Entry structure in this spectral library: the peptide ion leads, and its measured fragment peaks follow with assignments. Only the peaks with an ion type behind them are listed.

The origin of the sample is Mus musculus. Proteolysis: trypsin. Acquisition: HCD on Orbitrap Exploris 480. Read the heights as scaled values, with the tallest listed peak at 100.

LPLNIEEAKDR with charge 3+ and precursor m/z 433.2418
747.359 100 [y6]
395.546 93 [y10+++]
487.749 86 [y8++]
183.150 65 [a2]
175.119 62 [y1]
544.290 59 [y9++]
618.322 59 [y5]
974.495 46 [y8]
422.214 37 [y7-NH3++]
325.185 37 [int(PLN)]
211.144 31 [b2]
489.277 26 [y4]
860.448 19 [y7]
Conf.: very high

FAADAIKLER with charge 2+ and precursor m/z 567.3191
175.119 100 [y1]
120.081 60 [imm(F)]
915.522 47 [y8]
219.113 33 [b2]
191.118 30 [a2]
545.343 26 [y4]
158.092 25 [y1-NH3]
844.491 24 [y7]
729.460 23 [y6]
658.423 19 [y5]
493.788 18 [y9++]
458.266 18 [y8++]
986.559 10 [y9]
422.748 10 [y7++]
417.244 10 [y3]
258.109 8 [int(AAD)]
157.108 7 [y1-H2O]
365.235 5 [y6++]
Conf.: very high